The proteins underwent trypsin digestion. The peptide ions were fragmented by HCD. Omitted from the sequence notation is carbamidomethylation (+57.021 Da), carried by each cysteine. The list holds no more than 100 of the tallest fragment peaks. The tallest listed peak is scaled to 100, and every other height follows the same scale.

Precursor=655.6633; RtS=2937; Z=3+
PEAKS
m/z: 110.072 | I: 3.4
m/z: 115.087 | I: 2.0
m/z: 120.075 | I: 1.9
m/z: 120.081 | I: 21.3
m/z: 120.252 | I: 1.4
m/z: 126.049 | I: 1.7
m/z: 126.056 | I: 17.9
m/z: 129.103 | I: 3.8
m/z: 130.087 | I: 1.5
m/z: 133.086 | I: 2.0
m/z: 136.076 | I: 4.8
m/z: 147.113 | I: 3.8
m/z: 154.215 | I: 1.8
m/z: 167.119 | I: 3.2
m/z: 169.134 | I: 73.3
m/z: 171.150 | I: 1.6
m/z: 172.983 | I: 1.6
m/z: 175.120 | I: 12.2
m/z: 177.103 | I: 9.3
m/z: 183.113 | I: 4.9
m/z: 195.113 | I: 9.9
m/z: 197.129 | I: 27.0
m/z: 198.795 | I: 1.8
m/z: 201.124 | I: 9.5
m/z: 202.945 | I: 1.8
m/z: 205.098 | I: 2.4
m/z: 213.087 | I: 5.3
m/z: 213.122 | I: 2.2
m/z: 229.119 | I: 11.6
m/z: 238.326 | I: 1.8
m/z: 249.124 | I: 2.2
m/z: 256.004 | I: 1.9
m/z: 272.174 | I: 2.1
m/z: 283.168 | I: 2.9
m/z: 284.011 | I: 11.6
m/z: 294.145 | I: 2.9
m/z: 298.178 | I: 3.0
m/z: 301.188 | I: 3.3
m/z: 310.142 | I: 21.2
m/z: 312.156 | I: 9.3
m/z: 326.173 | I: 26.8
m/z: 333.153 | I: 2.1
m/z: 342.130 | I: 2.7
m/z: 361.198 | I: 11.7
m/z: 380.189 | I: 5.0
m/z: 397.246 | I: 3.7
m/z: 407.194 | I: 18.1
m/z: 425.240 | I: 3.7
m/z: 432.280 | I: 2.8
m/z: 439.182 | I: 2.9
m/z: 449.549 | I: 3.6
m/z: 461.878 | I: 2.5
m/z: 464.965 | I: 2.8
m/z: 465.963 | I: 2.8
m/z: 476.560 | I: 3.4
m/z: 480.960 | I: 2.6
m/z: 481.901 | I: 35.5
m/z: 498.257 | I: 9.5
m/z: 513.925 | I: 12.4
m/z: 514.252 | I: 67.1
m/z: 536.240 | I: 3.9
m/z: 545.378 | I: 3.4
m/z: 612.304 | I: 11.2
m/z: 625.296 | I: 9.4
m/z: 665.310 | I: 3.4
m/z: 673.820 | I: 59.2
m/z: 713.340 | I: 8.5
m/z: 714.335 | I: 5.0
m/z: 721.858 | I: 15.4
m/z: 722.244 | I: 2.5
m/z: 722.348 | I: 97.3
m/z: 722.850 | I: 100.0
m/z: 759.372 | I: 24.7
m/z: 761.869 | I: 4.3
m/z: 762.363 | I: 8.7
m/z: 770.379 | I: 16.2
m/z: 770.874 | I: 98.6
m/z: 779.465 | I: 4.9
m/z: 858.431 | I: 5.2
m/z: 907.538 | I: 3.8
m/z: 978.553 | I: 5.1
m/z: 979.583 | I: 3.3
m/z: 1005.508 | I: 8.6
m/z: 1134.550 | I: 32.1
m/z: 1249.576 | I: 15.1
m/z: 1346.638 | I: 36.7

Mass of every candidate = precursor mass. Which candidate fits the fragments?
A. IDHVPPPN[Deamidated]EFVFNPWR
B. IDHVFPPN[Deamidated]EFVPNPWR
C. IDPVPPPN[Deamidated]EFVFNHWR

Result: C, IDPVPPPN[Deamidated]EFVFNHWR.

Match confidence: 99%
Identified fragments: 722.85 y11++ iso1 | 770.87 y12++ | 722.35 y11++ | 169.13 int PV-CO | 673.82 y10++ | 1346.64 y10 | 1134.55 y8 | 197.13 int PV | 326.17 b3 | 759.37 y5 | 120.08 imm. F | 310.14 int PPN[Deamidated] | 407.19 int PPPN[Deamidated] | 1249.58 y9 | 175.12 y1 | 361.20 y2 | 229.12 b2 | 612.30 y4 | 195.11 int PP | 498.26 y3 | 201.12 a2 | 625.30 y9++ | 312.16 int DPV | 762.36 y12-NH3++ | 1005.51 y7 | 713.34 y11-H2O++ | 213.09 int DP | 858.43 y6 | 380.19 y5++ | 761.87 y12-H2O++ | 536.24 int PPPN[Deamidated]E | 397.25 a4 | 425.24 b4 | 665.31 y10-NH3++ | 110.07 imm. H | 167.12 int PP-CO | 298.18 a3 | 439.18 int PPN[Deamidated]E | 342.13 int PN[Deamidated]E